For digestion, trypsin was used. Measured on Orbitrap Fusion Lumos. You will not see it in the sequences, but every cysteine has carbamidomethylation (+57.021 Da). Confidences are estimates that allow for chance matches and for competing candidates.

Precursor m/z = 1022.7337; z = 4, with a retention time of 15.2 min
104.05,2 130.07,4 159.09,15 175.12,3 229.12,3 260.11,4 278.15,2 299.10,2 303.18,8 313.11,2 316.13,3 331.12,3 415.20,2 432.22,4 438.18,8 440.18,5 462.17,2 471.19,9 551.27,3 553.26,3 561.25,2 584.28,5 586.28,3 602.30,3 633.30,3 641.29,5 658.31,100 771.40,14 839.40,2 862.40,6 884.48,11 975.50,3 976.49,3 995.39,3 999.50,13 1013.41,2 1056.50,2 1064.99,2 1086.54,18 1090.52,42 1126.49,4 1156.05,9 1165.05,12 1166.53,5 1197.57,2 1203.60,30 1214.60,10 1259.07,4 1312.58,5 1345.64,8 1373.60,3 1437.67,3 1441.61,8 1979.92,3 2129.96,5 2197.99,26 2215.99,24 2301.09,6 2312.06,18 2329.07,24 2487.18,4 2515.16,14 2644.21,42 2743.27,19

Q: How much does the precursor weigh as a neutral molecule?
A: Using (m/z − 1.00728) × 4, the mass is 4086.906 Da.

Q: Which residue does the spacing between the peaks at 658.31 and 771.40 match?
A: Measured gap 113.09 versus residue mass 113.08: a match to leucine or isoleucine (L/I).

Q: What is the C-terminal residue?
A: Arginine [R].

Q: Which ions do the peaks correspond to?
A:
175.12: y1
303.18: y2
432.22: y3
561.25: y4
658.31: y5
771.40: y6
884.48: y7
999.50: y8
1086.54: y9
1214.60: y10
1345.64: y11
633.30: b5
862.40: b7
975.50: b8
1090.52: b9
1203.60: b10
602.30: b10(2+)
1064.99: b21(2+)
2215.99: b22
2329.07: b23
1165.05: b23(2+)
2515.16: b24
2644.21: b25
2743.27: b26
1437.67: b27(2+)
415.20: y3-NH3
641.29: y5-NH3
1197.57: y10-NH3
839.40: b16-H2O(2+)
1979.92: b20-H2O
2197.99: b22-H2O
2312.06: b23-NH3
1156.05: b23-H2O(2+)
2301.09: a23
2487.18: a24
229.12: ID internal
260.11: MQ internal
313.11: QSD-H2O internal
331.12: QSD internal
462.17: MQSD internal
104.05: imm(M)
159.09: imm(W)

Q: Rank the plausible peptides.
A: RAFEETQIDIPGGGSHGGSTMSLWEVMQSDLIPEEQR - 99%